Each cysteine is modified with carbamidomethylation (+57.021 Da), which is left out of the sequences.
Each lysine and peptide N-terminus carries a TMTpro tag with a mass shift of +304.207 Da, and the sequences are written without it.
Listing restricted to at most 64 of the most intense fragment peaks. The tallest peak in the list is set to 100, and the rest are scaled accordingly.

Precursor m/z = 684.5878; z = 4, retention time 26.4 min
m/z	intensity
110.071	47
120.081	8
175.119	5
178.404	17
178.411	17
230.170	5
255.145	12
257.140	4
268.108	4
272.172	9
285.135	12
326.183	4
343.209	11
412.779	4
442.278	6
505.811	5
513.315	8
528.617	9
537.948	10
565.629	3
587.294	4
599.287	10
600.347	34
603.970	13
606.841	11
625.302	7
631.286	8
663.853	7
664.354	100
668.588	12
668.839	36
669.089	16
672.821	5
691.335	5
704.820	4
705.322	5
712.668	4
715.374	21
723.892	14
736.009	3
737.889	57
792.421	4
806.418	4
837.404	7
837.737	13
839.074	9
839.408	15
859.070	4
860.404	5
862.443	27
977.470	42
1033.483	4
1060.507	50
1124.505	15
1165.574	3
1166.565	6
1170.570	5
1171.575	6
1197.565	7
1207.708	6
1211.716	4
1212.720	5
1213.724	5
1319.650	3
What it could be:
- SKGESDDFHM[+15.9949]DFDSAVAPR, probability 99%
Modifications: oxidation on M10 | Molecular formula: C105[13C]14H181N27[15N]4O40S | Precursor error: +2.4 ppm | Share of listed intensity explained: 75% | Bond coverage: 15 of 18 | Source protein: DNA topoisomerase 2-alpha (TOP2A, P11388) | Taxon: Homo sapiens | Precursor neutral mass: 2734.322 Da | Order taken from the database: S1-K2, G3-E4, S5-D6
Marked peaks:
110.071  imm(H)
120.081  imm(F)
175.119  y1
255.145  y2-NH3
257.140  internal FH-CO
272.172  y2
285.135  internal FH
326.183  y3-NH3
343.209  y3
412.779  b2++
442.278  y4
505.811  b4++
513.315  y5
537.948  b9+++
599.287  y11-CH4SO++
600.347  y6
606.841  b6++
625.302  b11+++
631.286  y11++
664.354  b7++
668.588  p-CH4SO++++
668.839  p-CH4SO++++ iso1
669.089  p-CH4SO++++ iso2
672.821  y12-CH4SO++
704.820  y12++
705.322  y12++ iso1
712.668  b13+++
715.374  y7
737.889  b8++
806.418  b9++
862.443  y8
977.470  y9
1060.507  y10-CH4SO
1124.505  y10
1197.565  y11-CH4SO

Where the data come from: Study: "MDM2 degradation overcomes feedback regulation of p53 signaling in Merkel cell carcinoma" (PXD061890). The sample under study is from Homo sapiens. Proteins were proteolysed with trypsin. The mass spectrometer used was Orbitrap Fusion Lumos, with HCD as the fragmentation method.